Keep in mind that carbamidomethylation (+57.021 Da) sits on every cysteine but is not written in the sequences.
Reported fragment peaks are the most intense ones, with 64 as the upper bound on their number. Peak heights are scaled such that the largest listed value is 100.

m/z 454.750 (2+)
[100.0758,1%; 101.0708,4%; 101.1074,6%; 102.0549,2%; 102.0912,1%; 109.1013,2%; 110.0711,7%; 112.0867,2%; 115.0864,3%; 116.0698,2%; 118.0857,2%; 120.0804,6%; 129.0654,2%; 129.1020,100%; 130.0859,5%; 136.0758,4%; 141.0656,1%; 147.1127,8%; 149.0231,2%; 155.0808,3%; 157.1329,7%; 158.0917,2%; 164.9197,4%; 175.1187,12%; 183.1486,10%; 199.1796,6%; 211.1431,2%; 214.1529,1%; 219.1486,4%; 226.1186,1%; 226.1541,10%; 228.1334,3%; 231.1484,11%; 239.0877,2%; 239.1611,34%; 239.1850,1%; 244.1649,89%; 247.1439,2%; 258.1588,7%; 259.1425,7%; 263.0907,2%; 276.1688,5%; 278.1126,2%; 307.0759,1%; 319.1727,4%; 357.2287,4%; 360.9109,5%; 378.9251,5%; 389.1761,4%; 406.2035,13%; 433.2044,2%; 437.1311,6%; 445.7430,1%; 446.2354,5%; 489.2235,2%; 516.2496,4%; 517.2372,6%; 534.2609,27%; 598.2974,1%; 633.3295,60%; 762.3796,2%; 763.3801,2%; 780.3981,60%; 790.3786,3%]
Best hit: KFVQSGSR
ID confidence: leaning, 75%
Could also be: KFVQSSGR (doubtful, 15%)
Different peptides fit this precursor.
Marked peaks for the leading candidate:
[100.0758,1% ?; 101.0708,4% imm(Q); 101.1074,6% a1+; 102.0549,2% ?; 102.0912,1% ?; 109.1013,2% ?; 110.0711,7% ?; 112.0867,2% imm(R-NH3); 115.0864,3% ?; 116.0698,2% ?; 118.0857,2% ?; 120.0804,6% imm(F); 129.0654,2% ?; 129.1020,100% ?; 130.0859,5% ?; 136.0758,4% ?; 141.0656,1% ?; 147.1127,8% ?; 149.0231,2% ?; 155.0808,3% ?; 157.1329,7% ?; 158.0917,2% y1-NH3+; 164.9197,4% ?; 175.1187,12% y1+; 183.1486,10% ?; 199.1796,6% ?; 211.1431,2% ?; 214.1529,1% ?; 219.1486,4% ?; 226.1186,1% ?; 226.1541,10% ?; 228.1334,3% ?; 231.1484,11% ?; 239.0877,2% ?; 239.1611,34% ?; 239.1850,1% ?; 244.1649,89% ?; 247.1439,2% ?; 258.1588,7% b2-H2O+; 259.1425,7% b2-NH3+; 263.0907,2% ?; 276.1688,5% b2+; 278.1126,2% ?; 307.0759,1% ?; 319.1727,4% y3+; 357.2287,4% b3-H2O+; 360.9109,5% ?; 378.9251,5% ?; 389.1761,4% y4-NH3+; 406.2035,13% y4+; 433.2044,2% ?; 437.1311,6% ?; 445.7430,1% p-H2O++; 446.2354,5% p-NH3++; 489.2235,2% ?; 516.2496,4% y5-H2O+; 517.2372,6% y5-NH3+; 534.2609,27% y5+; 598.2974,1% ?; 633.3295,60% y6+; 762.3796,2% ?; 763.3801,2% ?; 780.3981,60% y7+; 790.3786,3% ?]

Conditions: Organism of origin: Homo sapiens. The sample: run type: fraction series; strain: HCCLM3; material: cells; health: hepatocellular carcinoma; method: Q Exactive, data-dependent LC-MS/MS. Ion dissociation was performed by HCD.